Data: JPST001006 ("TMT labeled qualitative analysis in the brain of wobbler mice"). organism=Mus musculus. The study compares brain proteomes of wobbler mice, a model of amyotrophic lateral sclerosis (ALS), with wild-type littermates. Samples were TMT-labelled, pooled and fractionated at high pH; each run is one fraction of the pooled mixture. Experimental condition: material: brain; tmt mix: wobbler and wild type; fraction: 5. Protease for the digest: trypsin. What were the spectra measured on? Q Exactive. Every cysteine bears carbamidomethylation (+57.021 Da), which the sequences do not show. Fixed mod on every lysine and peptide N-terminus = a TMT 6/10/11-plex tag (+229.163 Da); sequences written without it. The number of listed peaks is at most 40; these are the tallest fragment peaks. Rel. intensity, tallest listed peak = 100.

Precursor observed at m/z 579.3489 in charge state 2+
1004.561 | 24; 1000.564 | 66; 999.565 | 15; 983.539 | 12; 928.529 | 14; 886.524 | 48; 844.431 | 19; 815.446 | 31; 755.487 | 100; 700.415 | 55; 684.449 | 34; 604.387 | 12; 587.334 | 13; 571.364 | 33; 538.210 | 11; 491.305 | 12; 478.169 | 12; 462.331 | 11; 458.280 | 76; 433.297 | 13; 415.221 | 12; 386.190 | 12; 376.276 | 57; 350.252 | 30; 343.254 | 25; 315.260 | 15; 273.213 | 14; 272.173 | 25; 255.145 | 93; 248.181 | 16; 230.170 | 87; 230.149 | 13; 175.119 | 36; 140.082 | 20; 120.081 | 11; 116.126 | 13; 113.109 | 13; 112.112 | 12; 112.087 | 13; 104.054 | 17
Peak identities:
175.119: y1+
272.173: y2+
587.334: y5+
700.415: y6+
815.446: y7+
343.254: b1+
458.280: b2+
571.364: b3+
684.449: b4+
755.487: b5+
886.524: b6+
255.145: y2-NH3+
386.190: y3-NH3+
315.260: a1+
104.054: imm M
112.087: imm R-NH3
230.170: whole tag
Peptide call: LDILAMPR
Confidence in the match: firm
Elemental formula: C49[13C]4H93N12[15N]O13S; Calculated mass: 1156.6841 Da; Explained intensity: 62%; Bonds covered: 7 of 7; Observed mass: 1156.683 Da